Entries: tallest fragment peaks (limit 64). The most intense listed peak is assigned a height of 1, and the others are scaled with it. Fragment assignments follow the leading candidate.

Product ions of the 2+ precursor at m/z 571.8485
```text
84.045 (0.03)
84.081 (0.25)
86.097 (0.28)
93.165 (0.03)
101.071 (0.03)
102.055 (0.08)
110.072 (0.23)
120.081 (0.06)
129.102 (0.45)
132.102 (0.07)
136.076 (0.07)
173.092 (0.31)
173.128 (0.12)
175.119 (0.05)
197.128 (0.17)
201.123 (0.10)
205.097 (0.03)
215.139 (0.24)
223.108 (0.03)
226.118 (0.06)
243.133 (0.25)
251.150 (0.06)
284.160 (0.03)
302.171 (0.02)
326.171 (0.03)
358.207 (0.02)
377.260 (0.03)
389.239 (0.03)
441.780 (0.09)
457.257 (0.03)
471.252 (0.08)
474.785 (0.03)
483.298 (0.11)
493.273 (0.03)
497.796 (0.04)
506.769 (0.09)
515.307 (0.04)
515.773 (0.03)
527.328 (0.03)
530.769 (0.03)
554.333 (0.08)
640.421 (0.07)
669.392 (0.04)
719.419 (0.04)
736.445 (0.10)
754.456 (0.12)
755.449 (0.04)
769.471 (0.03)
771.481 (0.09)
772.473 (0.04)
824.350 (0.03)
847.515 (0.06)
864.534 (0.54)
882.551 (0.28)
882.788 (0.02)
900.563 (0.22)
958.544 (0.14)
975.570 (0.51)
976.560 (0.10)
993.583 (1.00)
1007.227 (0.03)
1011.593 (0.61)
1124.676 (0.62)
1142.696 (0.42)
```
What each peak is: b8-H2O = 993.583 | b8 = 1011.593 | b7-H2O = 864.534 | p = 1142.696 | b7 = 882.551 | imm. L/I = 86.097 | imm. K-NH3 = 84.081 | b2 = 243.133 | a2 = 215.139 | y7 = 900.563 | b6 = 754.456 | b6-H2O = 736.445 | b7 2+ = 441.780 | a1 = 102.055 | y1 = 132.102 | y6 = 772.473 | imm. E-H2O = 84.045 | b4 = 527.328 | y3 = 389.239
Possible peptides: {"EIKRINKEL": 0.99}
Modified residues: none
Elemental formula: C50H91N15O15
Error: +0.5 ppm
Share of listed intensity explained: 52%

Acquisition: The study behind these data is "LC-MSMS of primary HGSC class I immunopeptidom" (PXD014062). Derived from Homo sapiens. Recorded for this sample: material: ovarian tumor tissue; clinical group: high-grade serous ovarian carcinoma; extract: MHC class I immunoprecipitated peptides (W6/32). Digestion enzyme: none used. Which instrument? Q Exactive HF.